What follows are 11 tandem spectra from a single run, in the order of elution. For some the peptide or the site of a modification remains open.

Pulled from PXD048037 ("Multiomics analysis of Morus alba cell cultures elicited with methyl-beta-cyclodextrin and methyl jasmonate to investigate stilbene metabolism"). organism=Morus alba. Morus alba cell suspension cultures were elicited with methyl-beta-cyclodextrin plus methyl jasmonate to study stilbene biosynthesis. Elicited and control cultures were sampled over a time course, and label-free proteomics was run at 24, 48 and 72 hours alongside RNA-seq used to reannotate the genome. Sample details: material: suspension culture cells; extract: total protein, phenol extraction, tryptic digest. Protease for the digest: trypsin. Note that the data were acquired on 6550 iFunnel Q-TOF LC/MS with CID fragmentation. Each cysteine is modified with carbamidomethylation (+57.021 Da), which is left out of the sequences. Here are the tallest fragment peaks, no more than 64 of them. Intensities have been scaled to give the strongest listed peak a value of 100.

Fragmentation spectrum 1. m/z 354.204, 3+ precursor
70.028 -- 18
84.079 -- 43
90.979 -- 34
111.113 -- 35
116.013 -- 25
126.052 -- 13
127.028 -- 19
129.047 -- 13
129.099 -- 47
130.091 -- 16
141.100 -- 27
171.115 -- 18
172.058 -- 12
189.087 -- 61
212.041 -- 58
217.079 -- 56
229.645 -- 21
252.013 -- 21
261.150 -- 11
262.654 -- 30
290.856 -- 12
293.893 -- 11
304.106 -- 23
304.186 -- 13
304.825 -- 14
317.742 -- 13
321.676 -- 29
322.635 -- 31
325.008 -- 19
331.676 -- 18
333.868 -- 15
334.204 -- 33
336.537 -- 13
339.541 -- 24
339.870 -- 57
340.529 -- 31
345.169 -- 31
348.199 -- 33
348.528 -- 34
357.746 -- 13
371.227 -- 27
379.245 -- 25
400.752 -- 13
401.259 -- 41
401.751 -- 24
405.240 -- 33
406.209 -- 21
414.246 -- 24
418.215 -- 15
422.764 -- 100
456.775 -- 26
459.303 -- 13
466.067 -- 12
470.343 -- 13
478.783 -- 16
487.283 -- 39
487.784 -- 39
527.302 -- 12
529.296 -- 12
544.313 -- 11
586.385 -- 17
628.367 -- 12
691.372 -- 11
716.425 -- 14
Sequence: SESK(carb)KPTIK
Confidence: 70%
Not ruled out: SESKKPTIK(carb) (20%); something else (10%)
The peaks do not settle the modification site.
Peak identities for the first candidate:
mz,ion
84.079,Imm-K-NH3
129.099,y1-H2O
189.087,a2
217.079,b2
348.199,parent-H2O^3
348.528,parent-NH3^3
379.245,y6^2
414.246,y7-NH3^2
422.764,y7^2
487.283,y8^2
487.784,y8^2 M+1
586.385,y5

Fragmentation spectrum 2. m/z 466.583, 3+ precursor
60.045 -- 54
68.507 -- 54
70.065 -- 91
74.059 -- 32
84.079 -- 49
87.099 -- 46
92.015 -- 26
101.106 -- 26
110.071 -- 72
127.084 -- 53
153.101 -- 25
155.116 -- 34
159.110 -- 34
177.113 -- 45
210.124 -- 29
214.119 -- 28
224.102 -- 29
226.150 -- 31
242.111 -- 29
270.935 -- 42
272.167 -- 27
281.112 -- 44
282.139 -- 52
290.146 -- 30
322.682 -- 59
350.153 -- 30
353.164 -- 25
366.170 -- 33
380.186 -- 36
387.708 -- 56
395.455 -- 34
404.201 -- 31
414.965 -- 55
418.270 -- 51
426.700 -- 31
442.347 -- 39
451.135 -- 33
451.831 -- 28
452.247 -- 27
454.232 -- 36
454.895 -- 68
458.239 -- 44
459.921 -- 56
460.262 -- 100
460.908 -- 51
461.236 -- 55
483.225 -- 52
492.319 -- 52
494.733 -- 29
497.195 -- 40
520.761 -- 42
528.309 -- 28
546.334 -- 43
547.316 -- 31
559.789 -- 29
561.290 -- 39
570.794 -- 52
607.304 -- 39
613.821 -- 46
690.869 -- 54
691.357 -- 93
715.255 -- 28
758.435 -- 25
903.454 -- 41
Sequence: K(carb)SVHEPMQTGLK
Confidence: 85%
Not ruled out: something else (15%)
PTMs: carbamylation on K1
Peak identities:
mz,ion
60.045,Imm-S
70.065,Imm-P
74.059,y1^2
84.079,Imm-K-NH3
101.106,Imm-K
110.071,Imm-H
159.110,y3^2
242.111,b2-NH3
387.708,y7^2
418.270,y4
426.700,b7^2
460.908,parent-NH3^3
520.761,y9^2
528.309,y5-H2O
546.334,y5
561.290,y10-H2O^2
613.821,y11^2
903.454,y8

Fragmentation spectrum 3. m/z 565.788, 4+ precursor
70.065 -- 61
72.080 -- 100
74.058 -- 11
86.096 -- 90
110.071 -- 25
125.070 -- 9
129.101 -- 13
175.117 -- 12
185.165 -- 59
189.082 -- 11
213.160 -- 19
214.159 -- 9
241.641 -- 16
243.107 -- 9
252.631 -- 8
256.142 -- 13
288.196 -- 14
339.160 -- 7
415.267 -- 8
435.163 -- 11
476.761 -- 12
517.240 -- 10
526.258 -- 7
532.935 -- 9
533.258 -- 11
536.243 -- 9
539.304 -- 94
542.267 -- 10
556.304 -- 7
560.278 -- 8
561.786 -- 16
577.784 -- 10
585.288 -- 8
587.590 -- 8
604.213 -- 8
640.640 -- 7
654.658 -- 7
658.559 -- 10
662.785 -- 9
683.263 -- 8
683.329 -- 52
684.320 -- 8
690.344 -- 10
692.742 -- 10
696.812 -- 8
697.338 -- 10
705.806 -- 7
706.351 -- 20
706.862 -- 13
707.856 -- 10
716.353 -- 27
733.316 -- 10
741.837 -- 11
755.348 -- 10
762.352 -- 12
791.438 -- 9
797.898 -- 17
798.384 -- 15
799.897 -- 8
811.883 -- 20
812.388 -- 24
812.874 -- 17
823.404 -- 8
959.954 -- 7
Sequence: unassigned

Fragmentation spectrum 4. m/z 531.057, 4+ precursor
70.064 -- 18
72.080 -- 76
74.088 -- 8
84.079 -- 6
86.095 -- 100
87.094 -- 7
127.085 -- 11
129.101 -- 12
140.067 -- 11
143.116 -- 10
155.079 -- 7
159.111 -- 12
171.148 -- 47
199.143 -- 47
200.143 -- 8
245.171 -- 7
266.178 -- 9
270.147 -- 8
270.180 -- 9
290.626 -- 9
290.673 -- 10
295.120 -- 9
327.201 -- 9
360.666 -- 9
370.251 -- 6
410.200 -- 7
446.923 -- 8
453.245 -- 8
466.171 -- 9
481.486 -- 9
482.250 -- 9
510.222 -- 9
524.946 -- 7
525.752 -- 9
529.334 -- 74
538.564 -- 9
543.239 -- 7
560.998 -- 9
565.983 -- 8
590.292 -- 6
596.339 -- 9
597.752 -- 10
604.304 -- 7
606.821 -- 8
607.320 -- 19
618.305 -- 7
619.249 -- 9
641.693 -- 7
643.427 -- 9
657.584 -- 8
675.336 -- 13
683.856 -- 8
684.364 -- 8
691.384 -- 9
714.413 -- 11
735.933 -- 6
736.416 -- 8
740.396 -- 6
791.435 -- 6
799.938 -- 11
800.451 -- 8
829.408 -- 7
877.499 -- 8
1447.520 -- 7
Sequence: no confident match

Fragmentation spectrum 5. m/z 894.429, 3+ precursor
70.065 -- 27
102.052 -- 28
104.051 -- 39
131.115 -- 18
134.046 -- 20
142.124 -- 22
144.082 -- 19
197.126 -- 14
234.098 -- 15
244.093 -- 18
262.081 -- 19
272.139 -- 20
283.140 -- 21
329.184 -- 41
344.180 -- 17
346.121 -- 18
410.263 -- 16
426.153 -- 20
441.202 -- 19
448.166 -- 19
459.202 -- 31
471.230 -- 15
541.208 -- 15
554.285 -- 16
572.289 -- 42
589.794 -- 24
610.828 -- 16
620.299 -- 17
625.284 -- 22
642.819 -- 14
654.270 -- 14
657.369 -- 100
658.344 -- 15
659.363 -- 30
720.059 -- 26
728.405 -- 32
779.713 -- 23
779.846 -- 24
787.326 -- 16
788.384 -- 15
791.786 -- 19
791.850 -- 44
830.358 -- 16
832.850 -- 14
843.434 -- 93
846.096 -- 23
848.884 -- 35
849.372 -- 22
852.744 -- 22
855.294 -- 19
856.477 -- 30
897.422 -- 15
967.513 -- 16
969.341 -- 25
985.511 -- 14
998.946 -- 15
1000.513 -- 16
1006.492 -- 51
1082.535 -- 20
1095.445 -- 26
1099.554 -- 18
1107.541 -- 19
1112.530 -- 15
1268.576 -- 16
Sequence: LTEDILK(carb)ENPSMCTYDAPSLNAR
Confidence: 90%
PTMs: carbamylation on K7
Peak identities:
mz,ion
70.065,Imm-P
104.051,Imm-M
197.126,b2-H2O
244.093,int(EN)
329.184,y6^2
344.180,b3
346.121,int(TED)
441.202,b4-H2O
459.202,b4
554.285,y10^2
572.289,b5
625.284,y11-H2O^2
657.369,y6
728.405,y7
791.850,y14^2
843.434,y8
848.884,y15^2
856.477,b7
967.513,b8-H2O
985.511,b8
998.946,y17^2
1006.492,y9
1082.535,b9-NH3
1099.554,b9
1107.541,y10

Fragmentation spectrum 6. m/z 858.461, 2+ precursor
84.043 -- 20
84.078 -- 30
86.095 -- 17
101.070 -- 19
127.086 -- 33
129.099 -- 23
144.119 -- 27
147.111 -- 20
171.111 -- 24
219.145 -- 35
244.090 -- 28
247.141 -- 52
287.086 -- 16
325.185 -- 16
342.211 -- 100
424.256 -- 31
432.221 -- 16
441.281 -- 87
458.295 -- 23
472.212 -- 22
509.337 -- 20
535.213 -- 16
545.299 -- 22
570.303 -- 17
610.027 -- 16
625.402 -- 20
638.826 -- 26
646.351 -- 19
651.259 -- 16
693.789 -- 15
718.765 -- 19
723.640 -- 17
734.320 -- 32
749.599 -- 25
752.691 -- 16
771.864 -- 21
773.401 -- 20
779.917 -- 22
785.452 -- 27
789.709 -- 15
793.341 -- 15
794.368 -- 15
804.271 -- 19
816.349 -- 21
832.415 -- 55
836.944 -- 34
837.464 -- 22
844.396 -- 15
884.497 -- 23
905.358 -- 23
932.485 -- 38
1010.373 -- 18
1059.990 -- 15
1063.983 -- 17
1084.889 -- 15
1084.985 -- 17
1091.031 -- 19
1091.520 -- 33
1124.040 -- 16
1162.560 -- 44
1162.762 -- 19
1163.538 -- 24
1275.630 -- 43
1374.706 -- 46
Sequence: GLK(carb)VIACVGETLEQR
Confidence: 90%
PTMs: carbamylation on K3
Peak identities:
mz,ion
84.043,Imm-E-H2O
86.095,Imm-L/I
101.070,Imm-Q
171.111,b2
325.185,b3-NH3
342.211,b3
424.256,b4-NH3
432.221,y3
441.281,b4
545.299,y4
625.402,b6
646.351,y5
773.401,y13^2
832.415,y7
884.497,b8
1091.520,y9
1162.560,y10
1275.630,y11
1374.706,y12

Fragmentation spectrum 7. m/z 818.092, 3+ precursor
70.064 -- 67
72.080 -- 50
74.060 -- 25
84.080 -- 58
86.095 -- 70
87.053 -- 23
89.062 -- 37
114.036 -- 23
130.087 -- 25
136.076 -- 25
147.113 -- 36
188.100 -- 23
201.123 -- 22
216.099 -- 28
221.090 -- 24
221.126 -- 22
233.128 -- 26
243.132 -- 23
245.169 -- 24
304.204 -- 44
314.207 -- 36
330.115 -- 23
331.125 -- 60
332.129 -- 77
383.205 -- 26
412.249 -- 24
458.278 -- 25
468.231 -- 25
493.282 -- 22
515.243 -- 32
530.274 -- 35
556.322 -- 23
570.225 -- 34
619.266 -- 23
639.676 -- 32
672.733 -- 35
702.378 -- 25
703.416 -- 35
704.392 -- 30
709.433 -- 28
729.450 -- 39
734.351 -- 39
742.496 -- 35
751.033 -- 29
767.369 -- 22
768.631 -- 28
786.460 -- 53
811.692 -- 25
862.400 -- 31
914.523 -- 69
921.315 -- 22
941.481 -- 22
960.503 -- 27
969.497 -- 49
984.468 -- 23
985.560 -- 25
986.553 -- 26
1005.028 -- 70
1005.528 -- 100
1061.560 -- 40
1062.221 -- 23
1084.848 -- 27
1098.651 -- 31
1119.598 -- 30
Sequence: TNDLAGDGTTTSVVLAQGLIAEGVK, carrying a sodium ion in place of a proton (+21.982 Da) at an undetermined site
Confidence: 40%
Not ruled out: something else (60%)
Peak identities:
mz,ion
72.080,Imm-V
74.060,y1^2
84.080,Imm-K-NH3
86.095,Imm-L/I
130.087,y1-NH3
147.113,y1
188.100,a2
216.099,b2
331.125,b3
493.282,y10^2
515.243,b5
729.450,y7
786.460,y8
914.523,y9
960.503,y20-H2O^2
969.497,y20^2
985.560,y10
1005.028,y21^2
1005.528,y21^2 M+1
1061.560,y22^2
1098.651,y11

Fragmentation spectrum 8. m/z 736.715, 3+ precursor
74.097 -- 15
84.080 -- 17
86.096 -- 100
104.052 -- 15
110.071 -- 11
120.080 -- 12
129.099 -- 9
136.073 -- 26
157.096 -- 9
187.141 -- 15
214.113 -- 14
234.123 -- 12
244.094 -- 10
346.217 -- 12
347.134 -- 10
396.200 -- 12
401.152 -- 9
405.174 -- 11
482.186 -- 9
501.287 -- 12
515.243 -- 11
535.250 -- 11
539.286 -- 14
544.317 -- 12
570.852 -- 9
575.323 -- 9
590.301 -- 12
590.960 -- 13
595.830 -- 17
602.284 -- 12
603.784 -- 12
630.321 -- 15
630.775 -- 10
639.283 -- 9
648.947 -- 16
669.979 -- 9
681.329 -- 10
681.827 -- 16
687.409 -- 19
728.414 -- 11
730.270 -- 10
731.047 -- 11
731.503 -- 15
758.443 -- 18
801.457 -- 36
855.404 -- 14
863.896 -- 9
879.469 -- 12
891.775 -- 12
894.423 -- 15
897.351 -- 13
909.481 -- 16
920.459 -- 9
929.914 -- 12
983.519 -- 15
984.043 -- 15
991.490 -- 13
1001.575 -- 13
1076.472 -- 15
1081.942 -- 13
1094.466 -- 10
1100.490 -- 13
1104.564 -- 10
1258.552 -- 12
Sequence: ENFDFRPGM(ox)IAINLDLK(carb)R
Confidence: 35%
Not ruled out: something else (65%)
Peak identities:
mz,ion
86.096,Imm-L/I
104.052,Imm-M
120.080,Imm-F
244.094,b2
346.217,y2
639.283,b11-NH3^2
687.409,y5
801.457,y6
909.481,y15^2
1104.564,parent^2

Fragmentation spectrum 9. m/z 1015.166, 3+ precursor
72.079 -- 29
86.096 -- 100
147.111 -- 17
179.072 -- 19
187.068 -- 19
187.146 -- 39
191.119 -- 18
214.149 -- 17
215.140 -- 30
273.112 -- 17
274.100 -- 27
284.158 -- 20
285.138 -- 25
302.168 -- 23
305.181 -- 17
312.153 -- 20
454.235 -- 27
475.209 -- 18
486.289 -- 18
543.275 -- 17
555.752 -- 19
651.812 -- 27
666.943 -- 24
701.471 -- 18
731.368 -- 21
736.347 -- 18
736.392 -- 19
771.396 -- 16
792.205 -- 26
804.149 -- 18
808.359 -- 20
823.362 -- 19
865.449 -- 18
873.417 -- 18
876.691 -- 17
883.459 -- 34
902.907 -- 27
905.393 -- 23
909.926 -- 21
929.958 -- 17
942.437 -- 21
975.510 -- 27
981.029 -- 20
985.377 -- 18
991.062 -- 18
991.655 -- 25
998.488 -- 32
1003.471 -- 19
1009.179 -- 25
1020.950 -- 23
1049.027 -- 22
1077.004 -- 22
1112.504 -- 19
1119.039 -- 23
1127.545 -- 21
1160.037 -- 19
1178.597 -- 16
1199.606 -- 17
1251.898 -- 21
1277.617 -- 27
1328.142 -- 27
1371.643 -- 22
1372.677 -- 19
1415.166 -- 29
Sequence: TLSSTAQTTIEIDSLYEGIDFYSPITR, carrying a sodium ion in place of a proton (+21.982 Da) at an undetermined site
Confidence: 40%
Not ruled out: something else (60%)
Peak identities:
mz,ion
86.096,Imm-L/I
187.146,a2
215.140,b2
284.158,b3-H2O
302.168,b3
543.275,b6-H2O
651.812,y11-NH3^2
736.392,y6
865.449,y7-H2O
873.417,b9-H2O
883.459,y7
998.488,y8
1077.004,y18^2
1119.039,y19-NH3^2
1127.545,y19^2
1277.617,y22^2
1328.142,y23^2
1371.643,y24^2
1415.166,y25^2

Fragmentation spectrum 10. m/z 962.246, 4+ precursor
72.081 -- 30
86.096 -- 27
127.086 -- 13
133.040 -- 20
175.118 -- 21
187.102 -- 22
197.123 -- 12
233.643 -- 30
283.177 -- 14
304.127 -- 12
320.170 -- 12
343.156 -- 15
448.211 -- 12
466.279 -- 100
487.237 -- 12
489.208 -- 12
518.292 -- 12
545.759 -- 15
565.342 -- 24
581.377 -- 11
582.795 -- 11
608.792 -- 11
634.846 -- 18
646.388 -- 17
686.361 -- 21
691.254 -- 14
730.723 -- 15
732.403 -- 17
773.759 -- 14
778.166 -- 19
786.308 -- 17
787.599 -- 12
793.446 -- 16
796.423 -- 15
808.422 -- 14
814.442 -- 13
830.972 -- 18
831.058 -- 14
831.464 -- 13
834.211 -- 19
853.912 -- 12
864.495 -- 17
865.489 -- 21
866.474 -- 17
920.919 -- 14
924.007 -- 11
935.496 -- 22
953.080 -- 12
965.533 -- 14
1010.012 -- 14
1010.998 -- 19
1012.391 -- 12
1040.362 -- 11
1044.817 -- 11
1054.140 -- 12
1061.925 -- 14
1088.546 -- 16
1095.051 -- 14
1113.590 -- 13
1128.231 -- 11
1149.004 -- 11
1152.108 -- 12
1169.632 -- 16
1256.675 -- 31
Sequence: KFELKPEEYILK(carb)VGEGDVAQCISGFTALDVPPPR
Confidence: 35%
Not ruled out: something else (65%)
Peak identities:
mz,ion
72.081,Imm-V
86.096,Imm-L/I
175.118,y1
233.643,y4^2
283.177,y5^2
466.279,y4
489.208,int(QCIS)
518.292,b4
565.342,y5
582.795,b9^2
646.388,b5
793.446,y7
830.972,b13^2
864.495,y8
924.007,b15^2
965.533,y9
1010.012,b17^2
1169.632,y11
1256.675,y12

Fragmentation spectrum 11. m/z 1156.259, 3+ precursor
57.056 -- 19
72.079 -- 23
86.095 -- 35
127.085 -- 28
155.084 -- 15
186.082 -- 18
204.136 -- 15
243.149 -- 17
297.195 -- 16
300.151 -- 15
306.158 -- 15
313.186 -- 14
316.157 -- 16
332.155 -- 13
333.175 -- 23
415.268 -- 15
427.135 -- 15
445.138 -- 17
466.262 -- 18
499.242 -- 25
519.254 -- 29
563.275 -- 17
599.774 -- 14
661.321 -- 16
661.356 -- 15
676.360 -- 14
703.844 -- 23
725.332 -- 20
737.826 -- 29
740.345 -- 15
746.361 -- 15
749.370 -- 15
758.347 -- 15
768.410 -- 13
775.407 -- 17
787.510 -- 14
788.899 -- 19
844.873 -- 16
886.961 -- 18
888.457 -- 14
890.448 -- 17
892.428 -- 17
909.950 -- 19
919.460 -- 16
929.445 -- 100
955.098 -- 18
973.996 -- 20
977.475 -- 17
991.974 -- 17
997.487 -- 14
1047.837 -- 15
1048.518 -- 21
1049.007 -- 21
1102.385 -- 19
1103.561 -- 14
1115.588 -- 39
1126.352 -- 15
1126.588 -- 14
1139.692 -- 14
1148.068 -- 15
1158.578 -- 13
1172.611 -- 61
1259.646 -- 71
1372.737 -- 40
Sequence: HYADLSAK(carb)PFFNGLVDYIISGPVVAMVWEGK
Confidence: 40%
Not ruled out: something else (60%)
Peak identities:
mz,ion
72.079,Imm-V
86.095,Imm-L/I
204.136,y2
333.175,y3
519.254,y4
740.345,b7-H2O
746.361,b13^2
749.370,y6
758.347,b7
909.950,b16^2
919.460,y8
929.445,b8
1115.588,y10
1148.068,b20^2
1172.611,y11
1259.646,y12
1372.737,y13